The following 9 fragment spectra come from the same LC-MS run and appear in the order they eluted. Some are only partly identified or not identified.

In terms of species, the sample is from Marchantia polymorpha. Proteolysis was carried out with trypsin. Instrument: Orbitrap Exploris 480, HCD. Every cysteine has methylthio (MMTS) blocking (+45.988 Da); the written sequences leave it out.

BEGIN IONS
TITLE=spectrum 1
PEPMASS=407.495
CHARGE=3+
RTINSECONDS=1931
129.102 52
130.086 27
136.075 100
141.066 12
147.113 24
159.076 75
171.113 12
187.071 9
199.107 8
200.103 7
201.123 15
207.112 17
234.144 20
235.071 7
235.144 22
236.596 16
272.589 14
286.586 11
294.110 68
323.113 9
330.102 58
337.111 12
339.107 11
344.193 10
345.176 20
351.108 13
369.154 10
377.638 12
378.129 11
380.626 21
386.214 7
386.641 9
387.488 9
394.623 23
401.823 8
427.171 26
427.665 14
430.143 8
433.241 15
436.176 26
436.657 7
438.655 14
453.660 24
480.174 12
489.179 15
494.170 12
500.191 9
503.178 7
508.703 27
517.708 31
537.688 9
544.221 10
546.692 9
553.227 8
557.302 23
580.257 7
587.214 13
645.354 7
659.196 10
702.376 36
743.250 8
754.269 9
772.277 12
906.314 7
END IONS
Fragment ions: y(1) = 147.113; y(2) = 234.144; y(4) = 433.241; y(7) = 772.277; y(7) 2+ = 386.641; y(8) 2+ = 436.176; y(9) 2+ = 517.708; y(10) 2+ = 553.227; y(10) 3+ = 369.154; b(2) = 187.071; b(6) = 659.196; y(1)-H2O = 129.102; y(1)-NH3 = 130.086; y(3)-H2O = 344.193; y(3)-NH3 = 345.176; y(7)-H2O = 754.269; y(7)-H2O 2+ = 377.638; y(7)-NH3 2+ = 378.129; y(8)-H2O 2+ = 427.171; y(8)-NH3 2+ = 427.665; y(9)-H2O 2+ = 508.703; y(10)-H2O 2+ = 544.221; a(2) = 159.076; p-NH3 3+ = 401.823; int(AQ) = 200.103; Y immonium = 136.075
Candidates:
1) DAYVGDEAQSK + a calcium ion in place of two protons (+37.947 Da) (site open) (very likely)

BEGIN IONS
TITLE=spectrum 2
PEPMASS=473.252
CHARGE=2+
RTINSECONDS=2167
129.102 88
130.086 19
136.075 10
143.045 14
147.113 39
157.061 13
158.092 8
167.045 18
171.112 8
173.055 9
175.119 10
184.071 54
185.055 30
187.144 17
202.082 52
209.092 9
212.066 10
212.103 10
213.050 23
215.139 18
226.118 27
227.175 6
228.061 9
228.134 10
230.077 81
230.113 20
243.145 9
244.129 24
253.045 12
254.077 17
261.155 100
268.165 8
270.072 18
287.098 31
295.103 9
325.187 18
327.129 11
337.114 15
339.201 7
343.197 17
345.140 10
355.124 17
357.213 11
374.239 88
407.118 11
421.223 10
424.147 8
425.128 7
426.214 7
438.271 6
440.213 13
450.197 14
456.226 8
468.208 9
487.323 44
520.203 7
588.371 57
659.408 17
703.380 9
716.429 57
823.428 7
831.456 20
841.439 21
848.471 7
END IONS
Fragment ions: y(1) = 147.113; y(2) = 261.155; y(3) = 374.239; y(4) = 487.323; y(5) = 588.371; y(6) = 659.408; y(7) = 716.429; y(8) = 831.456; b(2) = 230.077; b(3) = 287.098; y(1)-H2O = 129.102; y(1)-NH3 = 130.086; y(2)-H2O = 243.145; y(2)-NH3 = 244.129; y(3)-NH3 = 357.213; b(2)-H2O = 212.066; b(2)-NH3 = 213.050; b(3)-NH3 = 270.072; a(2) = 202.082; int(DG) = 173.055; int(TI-CO) = 187.144; int(GAT-H2O) = 212.103; int(TI) = 215.139; int(IL) = 227.175; int(LN) = 228.134; int(GAT) = 230.113; int(GATI) = 343.197; int(DGAT) = 345.140
Candidates:
1) NDGATILNK (near certain)
Elemental formula: C39H68N12O15; Theoretical neutral mass: 944.4927 Da; Explained intensity: 66%; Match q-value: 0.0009; Termini: one end was not made by the enzyme

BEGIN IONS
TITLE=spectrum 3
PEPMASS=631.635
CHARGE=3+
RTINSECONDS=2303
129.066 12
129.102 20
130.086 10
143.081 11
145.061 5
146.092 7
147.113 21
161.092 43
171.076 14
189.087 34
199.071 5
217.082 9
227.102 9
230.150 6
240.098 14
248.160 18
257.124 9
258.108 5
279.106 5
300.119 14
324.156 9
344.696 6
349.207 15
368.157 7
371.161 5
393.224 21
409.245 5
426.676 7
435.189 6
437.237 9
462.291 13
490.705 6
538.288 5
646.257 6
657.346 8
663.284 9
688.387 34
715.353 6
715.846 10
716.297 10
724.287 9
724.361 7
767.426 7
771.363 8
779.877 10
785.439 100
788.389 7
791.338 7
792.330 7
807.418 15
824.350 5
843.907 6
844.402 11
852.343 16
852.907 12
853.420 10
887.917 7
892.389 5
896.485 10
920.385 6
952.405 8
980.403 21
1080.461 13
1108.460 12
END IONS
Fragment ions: nothing assigned
Candidates: unassigned

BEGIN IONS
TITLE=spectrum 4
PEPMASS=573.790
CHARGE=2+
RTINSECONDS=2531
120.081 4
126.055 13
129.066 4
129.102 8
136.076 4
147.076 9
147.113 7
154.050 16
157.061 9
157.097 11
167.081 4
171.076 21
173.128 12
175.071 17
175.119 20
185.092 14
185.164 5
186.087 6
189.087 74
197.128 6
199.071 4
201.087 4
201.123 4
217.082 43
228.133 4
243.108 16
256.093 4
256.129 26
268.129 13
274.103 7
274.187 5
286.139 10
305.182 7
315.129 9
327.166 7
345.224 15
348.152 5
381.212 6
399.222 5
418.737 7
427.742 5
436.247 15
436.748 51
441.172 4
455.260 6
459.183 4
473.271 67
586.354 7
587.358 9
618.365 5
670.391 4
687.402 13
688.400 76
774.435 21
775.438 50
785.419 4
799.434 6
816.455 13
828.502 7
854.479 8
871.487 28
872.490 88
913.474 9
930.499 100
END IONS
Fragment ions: y(1) = 175.119; y(2) = 274.187; y(3) = 345.224; y(6) = 688.400; y(7) = 816.455; y(9) = 930.499; b(2) = 217.082; b(3) = 274.103; b(5) = 459.183; y(6)-H2O = 670.391; y(7)-NH3 = 799.434; y(9)-NH3 = 913.474; b(2)-H2O = 199.071; b(3)-H2O = 256.093; b(5)-H2O = 441.172; a(2) = 189.087; int(GGQ) = 243.108
Candidates:
1) SEGGQLTEAVR (near certain)
Elemental formula: C46H79N15O19; Theoretical neutral mass: 1145.5677 Da; Explained intensity: 38%; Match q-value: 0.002; Termini: one end was not made by the enzyme

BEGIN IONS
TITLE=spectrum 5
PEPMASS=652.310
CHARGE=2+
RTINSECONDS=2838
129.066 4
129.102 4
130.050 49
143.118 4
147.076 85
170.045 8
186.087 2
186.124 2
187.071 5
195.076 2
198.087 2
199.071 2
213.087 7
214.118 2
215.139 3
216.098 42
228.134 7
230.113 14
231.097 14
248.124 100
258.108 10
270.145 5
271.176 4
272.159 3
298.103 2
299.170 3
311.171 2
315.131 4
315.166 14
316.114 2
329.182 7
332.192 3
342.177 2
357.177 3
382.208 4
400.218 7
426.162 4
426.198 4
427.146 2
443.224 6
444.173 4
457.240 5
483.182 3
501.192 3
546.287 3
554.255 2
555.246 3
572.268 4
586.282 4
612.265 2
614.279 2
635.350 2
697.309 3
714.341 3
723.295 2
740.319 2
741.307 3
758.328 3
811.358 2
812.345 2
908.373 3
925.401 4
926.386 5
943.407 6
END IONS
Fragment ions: y(1) = 147.076; y(2) = 248.124; y(6) = 546.287; b(2) = 216.098; b(3) = 315.166; b(4) = 443.224; b(5) = 572.268; b(7) = 758.328; b(10) = 943.407; y(1)-H2O = 129.066; y(1)-NH3 = 130.050; y(2)-H2O = 230.113; y(2)-NH3 = 231.097; y(4)-H2O = 400.218; y(5)-H2O = 457.240; y(8)-H2O = 714.341; b(2)-H2O = 198.087; b(2)-NH3 = 199.071; b(4)-NH3 = 426.198; b(5)-H2O = 554.255; b(6)-NH3 = 612.265; b(7)-H2O = 740.319; b(7)-NH3 = 741.307; b(8)-H2O = 811.358; b(8)-NH3 = 812.345; b(10)-H2O = 925.401; b(10)-NH3 = 926.386; int(AGG) = 186.087; int(NV-CO) = 186.124; int(EG) = 187.071; int(NV) = 214.118; int(IT) = 215.139; int(VQ) = 228.134; int(QE) = 258.108; int(GIT) = 272.159; int(EGE-H2O) = 298.103; int(AGGI) = 299.170; int(QEG) = 315.131; int(EGE) = 316.114; int(GGIT) = 329.182; int(NVQ) = 342.177; int(VQE) = 357.177; int(QEGE) = 444.173
Candidates:
1) TNVQEGEAGGITQ (near certain)
Elemental formula: C52H86N16O23; Theoretical neutral mass: 1302.6052 Da; Explained intensity: 86%; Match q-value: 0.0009; Termini: one end was not made by the enzyme

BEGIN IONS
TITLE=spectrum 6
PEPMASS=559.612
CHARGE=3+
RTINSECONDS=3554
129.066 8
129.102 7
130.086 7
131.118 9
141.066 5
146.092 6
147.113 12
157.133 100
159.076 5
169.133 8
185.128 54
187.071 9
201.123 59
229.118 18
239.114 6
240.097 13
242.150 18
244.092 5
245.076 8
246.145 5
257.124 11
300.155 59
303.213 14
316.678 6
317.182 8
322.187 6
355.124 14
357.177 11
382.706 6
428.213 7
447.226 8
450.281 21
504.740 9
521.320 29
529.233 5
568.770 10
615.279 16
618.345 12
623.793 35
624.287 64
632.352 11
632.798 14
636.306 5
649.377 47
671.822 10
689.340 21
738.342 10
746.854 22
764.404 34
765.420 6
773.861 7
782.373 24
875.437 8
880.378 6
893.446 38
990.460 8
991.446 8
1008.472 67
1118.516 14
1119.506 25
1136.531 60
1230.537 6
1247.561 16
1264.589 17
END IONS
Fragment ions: y(1) = 147.113; y(2) = 303.213; y(3) = 450.281; y(4) = 521.320; y(5) = 649.377; y(6) = 764.404; y(6) 2+ = 382.706; y(7) = 893.446; y(7) 2+ = 447.226; y(8) = 1008.472; y(8) 2+ = 504.740; y(9) = 1136.531; y(9) 2+ = 568.770; y(10) = 1264.589; y(10) 2+ = 632.798; y(11) 2+ = 689.340; y(12) 2+ = 746.854; y(13) 2+ = 782.373; b(2) = 185.128; b(3) = 300.155; y(1)-H2O = 129.102; y(1)-NH3 = 130.086; y(5)-NH3 = 632.352; y(5)-NH3 2+ = 316.678; y(7)-H2O = 875.437; y(8)-H2O = 990.460; y(8)-NH3 = 991.446; y(9)-H2O = 1118.516; y(9)-NH3 = 1119.506; y(10)-NH3 = 1247.561; y(10)-H2O 2+ = 623.793; y(10)-NH3 2+ = 624.287; y(12)-NH3 2+ = 738.342; y(13)-NH3 2+ = 773.861; a(2) = 157.133; int(AD-CO) = 159.076; int(AD) = 187.071; int(DL-CO) = 201.123; int(DL) = 229.118; int(LQ) = 242.150; int(QD) = 244.092; int(DE) = 245.076; int(QQ) = 257.124; int(DLQ) = 357.177; int(ADLQ) = 428.213
Candidates:
1) LADLQQDEDQAFRK (near certain)
Elemental formula: C71H113N21O26; Theoretical neutral mass: 1675.8166 Da; Explained intensity: 87%; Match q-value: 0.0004; Termini: one end was not made by the enzyme

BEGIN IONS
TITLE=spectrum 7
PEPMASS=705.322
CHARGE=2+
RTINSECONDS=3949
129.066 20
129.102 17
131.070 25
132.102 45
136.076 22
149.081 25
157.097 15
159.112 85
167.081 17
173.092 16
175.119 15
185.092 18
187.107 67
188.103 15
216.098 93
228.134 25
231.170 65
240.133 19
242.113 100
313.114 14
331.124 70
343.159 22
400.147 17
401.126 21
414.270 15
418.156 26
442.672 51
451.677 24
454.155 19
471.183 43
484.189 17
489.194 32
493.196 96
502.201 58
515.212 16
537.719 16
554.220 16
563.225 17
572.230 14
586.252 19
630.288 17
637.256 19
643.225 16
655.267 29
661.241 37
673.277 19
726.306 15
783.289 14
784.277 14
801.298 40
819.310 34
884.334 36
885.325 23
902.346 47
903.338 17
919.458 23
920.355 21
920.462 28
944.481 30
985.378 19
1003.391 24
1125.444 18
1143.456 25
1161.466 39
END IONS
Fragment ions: y(1) = 132.102; y(2) = 231.170; b(2) = 216.098; b(3) = 331.124; b(4) = 418.156; b(5) = 489.194; b(7) = 661.241; b(9) = 819.310; b(10) = 920.355; b(3)-H2O = 313.114; b(4)-H2O = 400.147; b(4)-NH3 = 401.126; b(5)-H2O = 471.183; b(7)-H2O = 643.225; b(9)-H2O = 801.298; b(10)-H2O = 902.346; b(10)-NH3 = 903.338; b(11)-H2O = 1003.391; b(13)-H2O = 1161.466; a(2) = 188.103
Candidates:
1) TNDSAGDGTTTASVL (near certain)
Elemental formula: C55H92N16O27; Theoretical neutral mass: 1408.6318 Da; Explained intensity: 37%; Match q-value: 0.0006; From protein: RuBisCO large subunit-binding protein subunit alpha, chloroplastic (AXG93_509s1240, A0A176WBB0); Protein's organism: Marchantia polymorpha; Termini: one end was not made by the enzyme

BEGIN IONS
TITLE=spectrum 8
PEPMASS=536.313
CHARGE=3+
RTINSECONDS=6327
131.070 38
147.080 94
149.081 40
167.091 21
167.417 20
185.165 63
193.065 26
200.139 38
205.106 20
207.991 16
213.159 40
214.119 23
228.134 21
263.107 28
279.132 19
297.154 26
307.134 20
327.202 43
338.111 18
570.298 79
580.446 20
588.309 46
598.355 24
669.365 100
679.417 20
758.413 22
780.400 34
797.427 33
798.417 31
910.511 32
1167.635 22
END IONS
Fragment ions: y(6) = 570.298; y(7) = 669.365; y(8) = 797.427; y(9) = 910.511; y(12) = 1167.635; b(2) = 213.159; b(3) = 327.202; b(6) = 598.355; y(8)-NH3 = 780.400; b(7)-H2O = 679.417; a(2) = 185.165; int(NI-CO) = 200.139; int(VN) = 214.119; int(NI) = 228.134
Candidates:
1) IVNIGTVLQVGD[Dehydrated]GIAR (likely)

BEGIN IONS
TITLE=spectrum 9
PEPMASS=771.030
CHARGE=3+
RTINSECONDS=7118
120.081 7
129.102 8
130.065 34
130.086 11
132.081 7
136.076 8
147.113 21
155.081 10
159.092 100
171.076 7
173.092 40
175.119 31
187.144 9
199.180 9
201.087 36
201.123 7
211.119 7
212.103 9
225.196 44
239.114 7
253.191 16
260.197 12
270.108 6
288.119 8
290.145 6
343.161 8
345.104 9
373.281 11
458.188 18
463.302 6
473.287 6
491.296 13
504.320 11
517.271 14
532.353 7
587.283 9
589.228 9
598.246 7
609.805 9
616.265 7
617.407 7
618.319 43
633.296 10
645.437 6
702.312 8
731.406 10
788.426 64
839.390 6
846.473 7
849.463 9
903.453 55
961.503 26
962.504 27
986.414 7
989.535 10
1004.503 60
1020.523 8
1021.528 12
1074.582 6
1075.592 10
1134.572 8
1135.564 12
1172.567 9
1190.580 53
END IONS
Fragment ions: y(1) = 175.119; y(2) = 290.145; y(4) = 517.271; y(5) = 618.319; y(6) = 731.406; y(7) = 788.426; y(8) = 903.453; y(9) = 1004.503; y(10) = 1190.580; b(2) = 201.087; b(3) = 288.119; y(10)-H2O = 1172.567; y(10)-NH3 2+ = 587.283; b(3)-H2O = 270.108; b(5)-H2O = 458.188; a(2) = 173.092; int(TV) = 201.123; int(NLD) = 343.161; W immonium = 159.092
Candidates:
1) AESSTGTWTTVWTDGLTNLDR (near certain)
Elemental formula: C99H151N27O37; Theoretical neutral mass: 2310.0764 Da; Explained intensity: 54%; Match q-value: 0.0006; From protein: Ribulose bisphosphate carboxylase large chain (rbcL, P06292); Protein's organism: Marchantia polymorpha; Termini: one end was not made by the enzyme